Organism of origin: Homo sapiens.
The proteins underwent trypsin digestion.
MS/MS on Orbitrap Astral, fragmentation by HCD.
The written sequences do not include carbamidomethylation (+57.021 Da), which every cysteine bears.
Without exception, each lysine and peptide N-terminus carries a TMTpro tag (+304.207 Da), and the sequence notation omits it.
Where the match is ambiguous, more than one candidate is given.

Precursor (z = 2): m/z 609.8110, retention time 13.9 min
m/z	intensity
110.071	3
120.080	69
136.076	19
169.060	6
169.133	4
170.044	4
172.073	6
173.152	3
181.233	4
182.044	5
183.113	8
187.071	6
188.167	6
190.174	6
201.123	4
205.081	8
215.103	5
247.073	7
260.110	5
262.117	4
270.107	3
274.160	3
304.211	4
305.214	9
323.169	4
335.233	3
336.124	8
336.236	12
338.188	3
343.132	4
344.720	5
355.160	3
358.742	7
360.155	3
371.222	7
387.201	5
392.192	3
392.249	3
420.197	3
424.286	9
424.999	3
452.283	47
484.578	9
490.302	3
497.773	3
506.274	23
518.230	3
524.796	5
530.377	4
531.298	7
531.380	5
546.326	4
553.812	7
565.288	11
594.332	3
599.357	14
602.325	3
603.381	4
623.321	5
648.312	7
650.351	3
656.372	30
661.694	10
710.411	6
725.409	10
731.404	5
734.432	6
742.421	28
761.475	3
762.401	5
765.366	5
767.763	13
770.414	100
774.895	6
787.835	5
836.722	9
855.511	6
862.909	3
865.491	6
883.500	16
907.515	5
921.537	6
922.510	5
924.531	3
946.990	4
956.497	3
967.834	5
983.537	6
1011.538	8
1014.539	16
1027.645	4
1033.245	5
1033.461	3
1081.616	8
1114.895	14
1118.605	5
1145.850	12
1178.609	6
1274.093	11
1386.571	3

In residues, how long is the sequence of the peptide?
A total of 8 residues.

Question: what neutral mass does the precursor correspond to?
1217.607 Da, calculated as (m/z − 1.00728) × 2.

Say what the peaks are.
mz,ion
205.081,y2
336.124,y3
452.283,b1
599.357,b2
656.372,b3
770.414,b4
883.500,b5
1014.539,b6
187.071,y2-H2O
865.491,b5-H2O
424.286,a1
742.421,a4
120.080,F immonium
305.214,cleaved tag

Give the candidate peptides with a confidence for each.
- FFGNLMDA	very high

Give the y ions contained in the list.
y2 and y3.

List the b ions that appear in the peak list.
b1, b2, b3, b4, b5 and b6.

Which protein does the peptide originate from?
Phosphoglucomutase-1 (PGM1, P36871), residues 361 to 368.